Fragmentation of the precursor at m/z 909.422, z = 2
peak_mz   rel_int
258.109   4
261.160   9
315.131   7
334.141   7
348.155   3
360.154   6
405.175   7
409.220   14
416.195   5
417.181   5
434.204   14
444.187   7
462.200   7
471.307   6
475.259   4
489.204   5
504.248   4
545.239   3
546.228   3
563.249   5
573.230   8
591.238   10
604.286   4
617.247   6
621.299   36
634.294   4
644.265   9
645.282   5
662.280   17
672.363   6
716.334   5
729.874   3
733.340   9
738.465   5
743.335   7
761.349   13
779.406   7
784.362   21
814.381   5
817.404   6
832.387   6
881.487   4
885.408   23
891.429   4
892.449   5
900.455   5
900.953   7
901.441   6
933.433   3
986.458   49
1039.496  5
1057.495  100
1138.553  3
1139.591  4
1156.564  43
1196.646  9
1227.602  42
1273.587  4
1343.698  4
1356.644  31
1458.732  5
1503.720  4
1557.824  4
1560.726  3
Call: AGEGFEAVATTYPDSFR
Confidence in the match: 0.99
Not ruled out: none found
Cleavages seen: 11 of 16
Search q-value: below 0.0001
Species: Myxococcus xanthus
Explained peaks: 409.220 is y3 | 621.299 is y5 | 784.362 is y6 | 885.408 is y7 | 986.458 is y8 | 1057.495 is y9 | 1156.564 is y10 | 1227.602 is y11 | 1356.644 is y12 | 1503.720 is y13 | 1560.726 is y14 | 258.109 is b3 | 315.131 is b4 | 462.200 is b5 | 591.238 is b6 | 662.280 is b7 | 761.349 is b8 | 832.387 is b9 | 933.433 is b10 | 1138.553 is y10-H2O | 444.187 is b5-H2O | 573.230 is b6-H2O | 644.265 is b7-H2O | 743.335 is b8-H2O | 814.381 is b9-H2O | 434.204 is a5 | 563.249 is a6 | 334.141 is internal EGF | 348.155 is internal FEA | 405.175 is internal GFEA

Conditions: Source organism: Myxococcus xanthus DK 1622. Recorded for this sample: strain: DK1622 background; material: cells. The peptides result from digestion with trypsin. The instrument was Orbitrap Exploris 480, and the fragmentation method was HCD.